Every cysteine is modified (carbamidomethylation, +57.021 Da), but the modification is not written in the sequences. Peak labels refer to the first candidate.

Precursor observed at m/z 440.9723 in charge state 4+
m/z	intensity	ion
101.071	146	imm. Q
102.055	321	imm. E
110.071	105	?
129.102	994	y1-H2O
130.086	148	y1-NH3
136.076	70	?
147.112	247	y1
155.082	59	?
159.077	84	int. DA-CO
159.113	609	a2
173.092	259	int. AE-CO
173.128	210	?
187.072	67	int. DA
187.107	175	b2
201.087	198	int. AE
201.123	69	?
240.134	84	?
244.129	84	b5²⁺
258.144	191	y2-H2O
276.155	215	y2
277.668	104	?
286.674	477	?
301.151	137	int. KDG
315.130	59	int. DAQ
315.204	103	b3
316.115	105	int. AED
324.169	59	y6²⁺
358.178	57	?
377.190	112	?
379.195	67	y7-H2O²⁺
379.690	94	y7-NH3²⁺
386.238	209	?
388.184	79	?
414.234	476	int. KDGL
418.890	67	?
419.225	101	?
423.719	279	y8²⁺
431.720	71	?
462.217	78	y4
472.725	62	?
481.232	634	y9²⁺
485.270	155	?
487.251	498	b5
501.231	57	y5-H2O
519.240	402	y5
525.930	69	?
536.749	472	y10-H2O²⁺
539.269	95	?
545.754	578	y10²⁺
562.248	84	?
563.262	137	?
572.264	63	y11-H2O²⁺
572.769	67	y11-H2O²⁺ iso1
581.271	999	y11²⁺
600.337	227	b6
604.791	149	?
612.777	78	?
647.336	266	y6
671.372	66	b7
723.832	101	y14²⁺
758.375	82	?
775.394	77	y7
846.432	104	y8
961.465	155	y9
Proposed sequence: SVKDGLAEDAQKGGEEK
Probability: 0.99
Competing matches: none found
PTMs: none
Calculated monoisotopic mass: 1759.8588 Da
Backbone bonds with an ion: 13 of 16
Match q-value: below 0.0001
Protein: Ribosome-recycling factor (frr, A0A6N2VAX6)
Neutral mass: 1759.860 Da

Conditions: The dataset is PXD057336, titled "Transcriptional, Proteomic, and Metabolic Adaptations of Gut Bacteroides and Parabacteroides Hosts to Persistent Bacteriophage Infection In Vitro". Cleavage enzyme: trypsin. Mass spectrometer: Orbitrap Exploris 480. Fragmentation method: HCD.